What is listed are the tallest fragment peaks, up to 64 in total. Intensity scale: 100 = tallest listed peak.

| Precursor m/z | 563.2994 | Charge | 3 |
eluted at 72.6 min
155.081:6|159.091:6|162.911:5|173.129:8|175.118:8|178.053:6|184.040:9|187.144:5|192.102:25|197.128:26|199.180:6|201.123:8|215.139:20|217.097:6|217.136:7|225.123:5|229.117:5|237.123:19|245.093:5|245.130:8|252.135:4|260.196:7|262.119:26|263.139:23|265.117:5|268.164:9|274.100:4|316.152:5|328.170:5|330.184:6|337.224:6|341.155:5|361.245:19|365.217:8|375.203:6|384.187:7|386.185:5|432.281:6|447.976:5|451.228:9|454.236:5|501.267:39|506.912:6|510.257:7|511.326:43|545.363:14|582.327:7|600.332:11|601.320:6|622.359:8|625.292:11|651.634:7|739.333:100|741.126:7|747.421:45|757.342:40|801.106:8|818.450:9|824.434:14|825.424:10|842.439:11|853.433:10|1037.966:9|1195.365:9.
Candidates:
1) EIERDNLASDLATLK (99%)
Modifications: none
Formula: C71H122N20O27
Error: -1.5 ppm
Explained intensity: 35%
Bonds covered: 7 of 14
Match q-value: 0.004
Observed mass: 1686.876 Da
Termini: one end was not made by the enzyme
Peak annotations:
* 215.139 = a2
* 225.123 = b2-H2O
* 260.196 = y2
* 274.100 = ASD internal
* 361.245 = y3
* 432.281 = y4
* 545.363 = y5
* 625.292 = b5-H2O
* 739.333 = b6-H2O
* 747.421 = y7
* 757.342 = b6
* 818.450 = y8

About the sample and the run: Sample conditions: organism: Carassius carassius. Protein cleavage by trypsin. Source instrument: Q Exactive.